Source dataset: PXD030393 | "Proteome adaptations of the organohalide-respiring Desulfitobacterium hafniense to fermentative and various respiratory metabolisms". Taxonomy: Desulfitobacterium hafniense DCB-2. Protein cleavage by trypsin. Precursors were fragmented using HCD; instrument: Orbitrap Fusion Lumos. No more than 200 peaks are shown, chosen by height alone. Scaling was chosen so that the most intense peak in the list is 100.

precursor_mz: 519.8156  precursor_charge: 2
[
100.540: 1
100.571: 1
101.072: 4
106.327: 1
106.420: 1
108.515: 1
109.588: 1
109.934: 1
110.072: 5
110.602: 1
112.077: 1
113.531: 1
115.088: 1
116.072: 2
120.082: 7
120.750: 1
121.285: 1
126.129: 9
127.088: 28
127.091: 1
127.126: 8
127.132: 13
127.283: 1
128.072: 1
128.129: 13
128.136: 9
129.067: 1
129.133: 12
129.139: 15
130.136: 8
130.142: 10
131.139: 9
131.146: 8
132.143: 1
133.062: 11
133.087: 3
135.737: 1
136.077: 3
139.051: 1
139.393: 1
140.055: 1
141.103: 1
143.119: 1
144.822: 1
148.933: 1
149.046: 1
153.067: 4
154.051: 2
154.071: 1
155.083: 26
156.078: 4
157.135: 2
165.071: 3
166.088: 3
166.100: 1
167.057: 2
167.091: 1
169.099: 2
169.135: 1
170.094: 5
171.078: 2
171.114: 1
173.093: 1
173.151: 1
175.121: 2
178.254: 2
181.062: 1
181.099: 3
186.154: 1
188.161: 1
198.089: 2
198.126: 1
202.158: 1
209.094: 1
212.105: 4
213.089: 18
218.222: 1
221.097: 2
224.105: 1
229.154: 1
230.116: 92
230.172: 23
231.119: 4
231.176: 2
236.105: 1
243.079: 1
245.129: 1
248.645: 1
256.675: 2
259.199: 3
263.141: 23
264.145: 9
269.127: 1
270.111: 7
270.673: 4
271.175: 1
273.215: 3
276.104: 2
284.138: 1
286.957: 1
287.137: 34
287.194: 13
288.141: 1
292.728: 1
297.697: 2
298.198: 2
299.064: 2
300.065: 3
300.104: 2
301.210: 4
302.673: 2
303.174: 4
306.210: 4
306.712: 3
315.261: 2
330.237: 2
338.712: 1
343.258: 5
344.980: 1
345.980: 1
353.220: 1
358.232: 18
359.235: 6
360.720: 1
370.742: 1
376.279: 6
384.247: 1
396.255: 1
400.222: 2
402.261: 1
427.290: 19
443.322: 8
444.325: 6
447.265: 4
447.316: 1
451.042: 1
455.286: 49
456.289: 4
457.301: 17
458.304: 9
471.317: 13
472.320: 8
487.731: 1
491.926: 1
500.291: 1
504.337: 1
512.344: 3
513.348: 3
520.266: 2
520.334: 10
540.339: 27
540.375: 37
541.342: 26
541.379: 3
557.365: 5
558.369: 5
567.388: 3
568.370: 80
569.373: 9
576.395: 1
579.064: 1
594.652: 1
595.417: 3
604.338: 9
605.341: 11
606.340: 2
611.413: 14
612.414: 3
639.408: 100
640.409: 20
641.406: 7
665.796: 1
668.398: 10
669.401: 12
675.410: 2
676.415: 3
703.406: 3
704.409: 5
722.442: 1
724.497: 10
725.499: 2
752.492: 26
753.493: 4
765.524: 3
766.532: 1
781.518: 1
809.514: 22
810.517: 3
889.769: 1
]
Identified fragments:
- y1, 133.06
- y2, 230.12
- y3, 287.14
- y4, 400.22
- b1, 287.19
- b2, 384.25
- b3, 455.29
- b4, 568.37
- b5, 639.41
- b6, 752.49
- b7, 809.51
- y2-H2O, 212.11
- y2-NH3, 213.09
- y3-H2O, 269.13
- y3-NH3, 270.11
- a1, 259.20
- a3, 427.29
- a4, 540.38
- a5, 611.41
- a6, 724.50
- a7, 781.52
- internal-GP-CO, 127.09
- internal-PA-CO, 141.10
- internal-LG-CO, 143.12
- internal-GP, 155.08
- internal-PA, 169.10
- internal-LG, 171.11
- internal-PAIA, 353.22
- cleaved tag, 230.17
- reporter, 126.13
- reporter, 127.13
- reporter, 127.13
- reporter, 128.13
- reporter, 128.14
- reporter, 129.13
- reporter, 129.14
- reporter, 130.14
- reporter, 130.14
- reporter, 131.14
- reporter, 131.15
- reporter iso1, 132.14
- y2 iso1, 231.12
- cleaved tag iso1, 231.18
- y3 iso1, 288.14
- b3 iso1, 456.29
- a4 iso1, 541.38
- b4 iso1, 569.37
- a5 iso1, 612.41
- b5 iso1, 640.41
- a6 iso1, 725.50
- b6 iso1, 753.49
- b7 iso1, 810.52
Peptide call: (tmt)-GPAIALGPN (0.99)
Mods: a TMT 6/10/11-plex tag on the N-terminus
Precursor mass error: +9.1 ppm
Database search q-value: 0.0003
From protein: Peptidase M42 family protein (Dhaf_2768, B8FX73)
Position in protein: 254-262
Taxon: Desulfitobacterium hafniense
Measured neutral mass: 1037.617 Da